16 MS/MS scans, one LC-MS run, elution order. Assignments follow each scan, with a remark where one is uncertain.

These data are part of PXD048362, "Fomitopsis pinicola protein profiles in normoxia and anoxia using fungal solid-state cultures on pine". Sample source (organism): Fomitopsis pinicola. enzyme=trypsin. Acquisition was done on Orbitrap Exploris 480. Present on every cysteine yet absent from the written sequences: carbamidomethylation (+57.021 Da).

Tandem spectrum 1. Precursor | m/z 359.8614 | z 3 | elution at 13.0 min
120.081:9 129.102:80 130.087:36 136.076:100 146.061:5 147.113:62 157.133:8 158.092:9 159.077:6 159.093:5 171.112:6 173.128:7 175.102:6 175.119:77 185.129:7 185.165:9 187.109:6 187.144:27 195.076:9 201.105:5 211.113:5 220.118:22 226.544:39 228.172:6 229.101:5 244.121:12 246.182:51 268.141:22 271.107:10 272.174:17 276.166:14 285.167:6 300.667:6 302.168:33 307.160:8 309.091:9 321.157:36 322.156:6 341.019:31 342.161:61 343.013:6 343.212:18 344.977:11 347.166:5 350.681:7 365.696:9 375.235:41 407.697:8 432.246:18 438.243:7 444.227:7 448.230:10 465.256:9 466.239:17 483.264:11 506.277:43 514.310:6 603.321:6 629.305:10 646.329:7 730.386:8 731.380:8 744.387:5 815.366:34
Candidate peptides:
1. QRPTYADVK [98%]
Molecular formula: C47H76N14O15
What each peak is: imm Y at 136.076 | y1-H2O at 129.102 | y1 at 147.113 | y2 at 246.182 | y1-NH3 at 130.087 | b7-NH3 at 815.366 | b2-NH3 at 268.141 | y4 at 432.246 | b8^2 at 466.239 | b4 at 483.264 | b5-NH3 at 629.305 | b4-H2O at 465.256 | b7-H2O^2 at 407.697 | b5 at 646.329 | y2-H2O at 228.172 | b2 at 285.167

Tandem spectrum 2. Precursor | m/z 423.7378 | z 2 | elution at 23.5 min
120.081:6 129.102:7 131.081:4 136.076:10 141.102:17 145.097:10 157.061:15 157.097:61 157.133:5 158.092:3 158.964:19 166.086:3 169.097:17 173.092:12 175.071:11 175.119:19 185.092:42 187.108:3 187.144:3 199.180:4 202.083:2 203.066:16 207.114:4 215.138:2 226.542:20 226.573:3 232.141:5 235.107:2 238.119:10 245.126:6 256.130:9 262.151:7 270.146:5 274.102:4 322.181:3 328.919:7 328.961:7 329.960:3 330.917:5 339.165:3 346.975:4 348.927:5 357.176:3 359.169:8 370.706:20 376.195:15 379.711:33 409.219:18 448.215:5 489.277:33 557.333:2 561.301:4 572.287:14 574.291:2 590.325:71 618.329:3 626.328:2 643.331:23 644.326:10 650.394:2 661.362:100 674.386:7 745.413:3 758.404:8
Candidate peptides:
1. TALITDGR [90%]
Molecular formula: C35H63N11O13
What each peak is: y1 at 175.119 | b2 at 173.092 | a2 at 145.097 | y6 at 674.386 | y2 at 232.141 | y4 at 448.215 | y5 at 561.301 | y7 at 745.413 | y1-NH3 at 158.092

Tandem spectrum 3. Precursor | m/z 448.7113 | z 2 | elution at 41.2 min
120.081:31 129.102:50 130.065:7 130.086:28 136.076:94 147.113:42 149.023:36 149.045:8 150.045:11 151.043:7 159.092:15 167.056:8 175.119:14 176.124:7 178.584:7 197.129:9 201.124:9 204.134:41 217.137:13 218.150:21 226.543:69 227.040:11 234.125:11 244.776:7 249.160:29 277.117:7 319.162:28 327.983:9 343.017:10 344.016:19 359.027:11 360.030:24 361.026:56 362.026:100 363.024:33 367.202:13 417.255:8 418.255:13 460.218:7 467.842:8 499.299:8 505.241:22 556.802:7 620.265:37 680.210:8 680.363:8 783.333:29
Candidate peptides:
1. LYDWDGK [99%]
Molecular formula: C42H57N9O13
What each peak is: imm Y at 136.076 | y1-H2O at 129.102 | y1 at 147.113 | y2 at 204.134 | y5 at 620.265 | y6 at 783.333 | a2 at 249.160 | y3 at 319.162 | y1-NH3 at 130.086 | y4 at 505.241 | imm W at 159.092

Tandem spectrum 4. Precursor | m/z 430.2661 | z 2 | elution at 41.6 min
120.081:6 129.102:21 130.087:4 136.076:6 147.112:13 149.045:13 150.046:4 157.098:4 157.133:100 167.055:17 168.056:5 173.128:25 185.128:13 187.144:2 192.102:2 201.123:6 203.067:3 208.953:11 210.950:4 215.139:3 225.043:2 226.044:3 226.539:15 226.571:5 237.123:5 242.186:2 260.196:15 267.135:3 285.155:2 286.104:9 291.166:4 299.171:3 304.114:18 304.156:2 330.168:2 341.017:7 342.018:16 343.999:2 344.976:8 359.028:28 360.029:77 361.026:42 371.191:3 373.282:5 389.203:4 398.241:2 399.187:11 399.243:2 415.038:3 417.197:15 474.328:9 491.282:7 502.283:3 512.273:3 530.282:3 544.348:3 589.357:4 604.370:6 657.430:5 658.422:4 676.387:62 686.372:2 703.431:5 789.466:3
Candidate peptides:
1. GVVLSLSGK [85%]
2. VTQGTLLK [5%]
Molecular formula: C38H70N10O12
What each peak is for the first candidate: a2 at 129.102 | y1 at 147.112 | y5 at 491.282 | y6 at 604.370 | y7 at 703.431 | b2 at 157.098 | y3 at 291.166 | y1-NH3 at 130.087

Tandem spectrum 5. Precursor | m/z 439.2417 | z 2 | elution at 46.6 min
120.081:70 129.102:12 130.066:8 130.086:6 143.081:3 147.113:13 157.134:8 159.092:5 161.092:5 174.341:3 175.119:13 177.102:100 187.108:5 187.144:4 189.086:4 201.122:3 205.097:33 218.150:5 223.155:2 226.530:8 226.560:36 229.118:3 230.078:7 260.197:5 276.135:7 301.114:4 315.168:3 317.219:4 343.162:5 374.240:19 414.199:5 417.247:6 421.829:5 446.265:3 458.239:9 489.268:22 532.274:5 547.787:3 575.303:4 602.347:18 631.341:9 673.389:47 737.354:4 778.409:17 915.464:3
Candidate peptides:
1. GFAIDGGLK [99%]
Molecular formula: C40H64N10O12
What each peak is: a2 at 177.102 | imm F at 120.081 | y7 at 673.389 | b2 at 205.097 | y5 at 489.268 | y4 at 374.240 | y6 at 602.347 | y1 at 147.113 | y1-H2O at 129.102 | b3 at 276.135 | int. DGG at 230.078 | y1-NH3 at 130.086 | int. IDGG at 343.162 | y2 at 260.197 | y3 at 317.219 | int. ID-CO at 201.122 | int. ID at 229.118
Further peaks fit a co-eluting peptide: TSTLHFVDIER (3+), giving y1 at 175.119 | b2 at 189.086 | y3 at 417.247 | y4 at 532.274 | y5 at 631.341 | y6 at 778.409 | y7 at 915.464

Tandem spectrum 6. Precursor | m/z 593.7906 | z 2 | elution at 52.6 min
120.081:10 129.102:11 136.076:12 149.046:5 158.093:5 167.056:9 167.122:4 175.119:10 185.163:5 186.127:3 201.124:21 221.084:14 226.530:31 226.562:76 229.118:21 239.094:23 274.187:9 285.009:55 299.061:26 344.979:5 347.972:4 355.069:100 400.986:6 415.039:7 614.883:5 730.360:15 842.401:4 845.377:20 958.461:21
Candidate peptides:
1. VEIDTFSGYR [90%]
Molecular formula: C53H79N13O18
What each peak is: a2 at 201.124 | b2 at 229.118 | y8 at 958.461 | y7 at 845.377 | imm Y at 136.076 | y1 at 175.119 | imm F at 120.081 | y1-NH3 at 158.093

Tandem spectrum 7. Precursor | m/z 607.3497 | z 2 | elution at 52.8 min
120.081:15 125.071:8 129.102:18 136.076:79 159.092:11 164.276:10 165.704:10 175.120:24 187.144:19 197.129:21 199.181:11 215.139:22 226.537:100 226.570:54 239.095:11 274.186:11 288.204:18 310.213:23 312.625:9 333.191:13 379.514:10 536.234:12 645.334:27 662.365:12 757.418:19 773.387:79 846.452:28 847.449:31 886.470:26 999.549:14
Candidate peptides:
1. ITLLGAGQEVGR [90%]
Molecular formula: C52H92N16O17
What each peak is: y8 at 773.387 | y6 at 645.334 | y9 at 886.470 | y1 at 175.120 | b3-H2O at 310.213 | b2 at 215.139 | b2-H2O at 197.129 | a2 at 187.144 | y10 at 999.549

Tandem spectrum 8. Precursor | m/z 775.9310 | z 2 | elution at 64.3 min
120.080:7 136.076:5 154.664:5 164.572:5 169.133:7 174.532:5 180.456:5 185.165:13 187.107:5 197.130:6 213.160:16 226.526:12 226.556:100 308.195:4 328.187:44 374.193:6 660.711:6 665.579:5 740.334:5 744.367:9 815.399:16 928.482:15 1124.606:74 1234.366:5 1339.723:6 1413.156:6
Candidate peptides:
1. VLDVPVLATEQNPR [90%]
Molecular formula: C68H115N19O22
What each peak is: y10 at 1124.606 | b3 at 328.187 | b2 at 213.160 | y7 at 815.399 | y8 at 928.482 | a2 at 185.165 | y6 at 744.367 | int. VP-CO at 169.133 | int. VP at 197.130

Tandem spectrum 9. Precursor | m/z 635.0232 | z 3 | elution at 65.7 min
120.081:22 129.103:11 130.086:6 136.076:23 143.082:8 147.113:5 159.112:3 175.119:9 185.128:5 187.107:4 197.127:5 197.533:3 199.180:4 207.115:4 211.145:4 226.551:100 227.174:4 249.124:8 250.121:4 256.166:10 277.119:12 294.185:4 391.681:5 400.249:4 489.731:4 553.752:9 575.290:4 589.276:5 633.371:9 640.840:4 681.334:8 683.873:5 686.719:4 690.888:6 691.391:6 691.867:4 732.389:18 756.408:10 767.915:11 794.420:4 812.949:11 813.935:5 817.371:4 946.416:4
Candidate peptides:
1. AALLAPSTQDKEALLSFK [90%]
Molecular formula: C86H143N21O27
What each peak is: imm F at 120.081 | y13^2 at 732.389 | y1-H2O at 129.103 | y14^2 at 767.915 | b3 at 256.166 | b2 at 143.082 | y1-NH3 at 130.086 | y1 at 147.113 | y12^2 at 683.873 | y2 at 294.185

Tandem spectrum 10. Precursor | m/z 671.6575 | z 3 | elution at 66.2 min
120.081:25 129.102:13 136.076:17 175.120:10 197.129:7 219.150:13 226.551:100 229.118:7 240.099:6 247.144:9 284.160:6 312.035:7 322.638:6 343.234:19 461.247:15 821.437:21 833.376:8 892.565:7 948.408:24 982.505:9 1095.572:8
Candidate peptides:
1. KISTLYDMLDEQDATNR [90%]
Molecular formula: C84H137N23O32S
What each peak is: y8 at 948.408 | b7 at 821.437 | imm Y at 136.076 | y4 at 461.247 | y1 at 175.120 | y7 at 833.376

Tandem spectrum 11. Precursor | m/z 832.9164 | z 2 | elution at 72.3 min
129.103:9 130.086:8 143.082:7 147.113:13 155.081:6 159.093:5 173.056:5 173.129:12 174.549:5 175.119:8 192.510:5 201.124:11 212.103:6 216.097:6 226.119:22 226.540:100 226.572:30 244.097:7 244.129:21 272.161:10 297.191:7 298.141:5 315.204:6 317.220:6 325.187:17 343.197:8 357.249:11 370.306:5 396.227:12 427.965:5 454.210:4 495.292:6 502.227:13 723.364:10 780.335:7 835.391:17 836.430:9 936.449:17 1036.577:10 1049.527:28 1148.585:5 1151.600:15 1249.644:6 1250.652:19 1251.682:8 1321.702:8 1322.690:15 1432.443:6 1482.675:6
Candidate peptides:
1. FGPNTVLTPAEDFTR [90%]
Molecular formula: C75H113N19O24
What each peak is: y9 at 1049.527 | y8 at 936.449 | y7 at 835.391 | y1 at 175.119 | y11 at 1249.644 | y10 at 1148.585
Further peaks fit a co-eluting peptide: AATVAVDSLINYEAVK (2+), giving b2 at 143.082 | y1 at 147.113 | b3 at 244.129 | y3 at 317.220 | b4 at 343.197 | y6 at 723.364 | y10 at 1151.600 | y12 at 1321.702

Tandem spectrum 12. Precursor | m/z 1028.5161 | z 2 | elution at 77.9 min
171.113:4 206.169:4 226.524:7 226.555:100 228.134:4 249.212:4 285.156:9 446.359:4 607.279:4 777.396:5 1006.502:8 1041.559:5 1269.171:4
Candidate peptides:
1. AVNLDGSFFVTQAVANQM(+15.99)K [90%]
Molecular formula: C90H142N24O29S
What each peak is: b3 at 285.156 | y9 at 1006.502 | y7 at 777.396 | b2 at 171.113 | y5 at 607.279

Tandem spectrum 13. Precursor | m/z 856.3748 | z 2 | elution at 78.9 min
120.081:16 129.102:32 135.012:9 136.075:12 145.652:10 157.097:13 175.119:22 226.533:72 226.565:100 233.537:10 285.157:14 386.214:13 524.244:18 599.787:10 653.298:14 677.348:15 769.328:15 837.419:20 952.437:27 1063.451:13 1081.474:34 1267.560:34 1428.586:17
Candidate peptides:
1. GVQCWEDALEAYDR [99%]
Molecular formula: C73H106N20O26S
What each peak is: y9 at 1081.474 | y10 at 1267.560 | a2 at 129.102 | y8 at 952.437 | y1 at 175.119 | y7 at 837.419 | y4 at 524.244 | y12-H2O^2 at 769.328 | b3 at 285.157 | y5 at 653.298 | y9-H2O at 1063.451 | b2 at 157.097 | imm Y at 136.075

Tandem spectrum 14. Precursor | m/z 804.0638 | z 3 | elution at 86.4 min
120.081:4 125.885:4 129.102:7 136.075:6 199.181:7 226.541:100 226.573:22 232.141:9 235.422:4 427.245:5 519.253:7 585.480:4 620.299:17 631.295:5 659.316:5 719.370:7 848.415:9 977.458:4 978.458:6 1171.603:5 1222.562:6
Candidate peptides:
1. ILGEAM(+15.99)PFSIIGSTEEVTTADGR [90%]
Molecular formula: C103H168N26O38S
What each peak is: y6 at 620.299 | y2 at 232.141 | y8 at 848.415 | y7 at 719.370 | y5 at 519.253 | a2 at 199.181 | y12 at 1222.562 | y13-H2O^2 at 659.316 | y9 at 977.458 | imm F at 120.081

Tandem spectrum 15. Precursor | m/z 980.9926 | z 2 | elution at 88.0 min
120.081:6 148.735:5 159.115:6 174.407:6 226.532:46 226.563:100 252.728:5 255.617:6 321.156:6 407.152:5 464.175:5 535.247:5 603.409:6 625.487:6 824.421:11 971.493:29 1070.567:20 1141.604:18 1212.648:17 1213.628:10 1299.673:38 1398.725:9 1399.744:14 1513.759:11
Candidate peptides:
1. VGSGFDVSAAVFGSQLYTR [90%]
Molecular formula: C88H133N23O28
What each peak is: y12 at 1299.673 | y8 at 971.493 | y9 at 1070.567 | y10 at 1141.604 | y11 at 1212.648 | y7 at 824.421 | y14 at 1513.759 | y13 at 1398.725 | imm F at 120.081

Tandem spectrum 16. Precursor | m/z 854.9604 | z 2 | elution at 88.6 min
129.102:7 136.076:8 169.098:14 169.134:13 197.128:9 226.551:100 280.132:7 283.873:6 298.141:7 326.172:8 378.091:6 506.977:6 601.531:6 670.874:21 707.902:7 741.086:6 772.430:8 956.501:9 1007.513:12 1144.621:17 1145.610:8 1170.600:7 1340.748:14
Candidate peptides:
1. EAPAPVESALQAALDVK [60%]
What each peak is: y13^2 at 670.874 | y11 at 1144.621 | y13 at 1340.748 | int. PVE at 326.172 | b3-H2O at 280.132 | b3 at 298.141 | y1-H2O at 129.102